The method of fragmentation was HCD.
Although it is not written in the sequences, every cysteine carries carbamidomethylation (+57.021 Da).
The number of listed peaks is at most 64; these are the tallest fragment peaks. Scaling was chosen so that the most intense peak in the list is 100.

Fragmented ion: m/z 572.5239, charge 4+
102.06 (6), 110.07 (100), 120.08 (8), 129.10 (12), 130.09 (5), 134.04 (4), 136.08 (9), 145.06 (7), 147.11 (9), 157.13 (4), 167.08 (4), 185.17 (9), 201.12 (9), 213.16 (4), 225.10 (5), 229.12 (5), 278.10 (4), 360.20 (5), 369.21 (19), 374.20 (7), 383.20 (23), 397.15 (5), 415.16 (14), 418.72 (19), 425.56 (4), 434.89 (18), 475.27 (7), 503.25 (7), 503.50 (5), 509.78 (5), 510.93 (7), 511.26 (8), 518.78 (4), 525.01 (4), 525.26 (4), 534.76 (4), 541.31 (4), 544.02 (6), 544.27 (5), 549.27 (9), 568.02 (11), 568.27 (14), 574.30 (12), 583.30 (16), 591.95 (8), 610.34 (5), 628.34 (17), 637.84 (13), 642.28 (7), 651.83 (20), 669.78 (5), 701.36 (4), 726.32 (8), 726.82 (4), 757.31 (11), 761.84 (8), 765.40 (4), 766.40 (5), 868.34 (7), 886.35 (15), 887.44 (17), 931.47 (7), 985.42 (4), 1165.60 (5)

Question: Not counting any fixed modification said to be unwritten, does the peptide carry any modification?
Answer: Negative.

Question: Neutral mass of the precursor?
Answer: A neutral mass of 2286.066 Da follows from (m/z − 1.00728) × 4.

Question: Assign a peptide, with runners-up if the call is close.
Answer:
  DGRVISHAISEHVEDAGVHSGD: 0.99

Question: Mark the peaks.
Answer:
- immonium E, 102.06
- immonium H, 110.07
- y1, 134.04
- a2, 145.06
- int. VI-CO, 185.17
- int. IS, 201.12
- int. VI, 213.16
- int. SH, 225.10
- int. VE, 229.12
- y3, 278.10
- b7-H2O(2+), 374.20
- b7(2+), 383.20
- y4-H2O, 397.15
- y4, 415.16
- b8(2+), 418.72
- b12(3+), 434.89
- b9(2+), 475.27
- b10-H2O(2+), 509.78
- b14(3+), 510.93
- b14(3+) isotope, 511.26
- b10(2+), 518.78
- b5, 541.31
- b15(3+), 549.27
- precursor-H2O(4+), 568.02
- precursor-NH3(4+), 568.27
- b11-H2O(2+), 574.30
- b11(2+), 583.30
- b17(3+), 591.95
- b6-H2O, 610.34
- b6, 628.34
- y7, 642.28
- b12(2+), 651.83
- y13(2+), 669.78
- b13(2+), 701.36
- y14(2+), 726.32
- y8, 757.31
- y15(2+), 761.84
- b7, 765.40
- y9-H2O, 868.34
- y9, 886.35
- b17(2+), 887.44
- y10, 985.42
- b11, 1165.60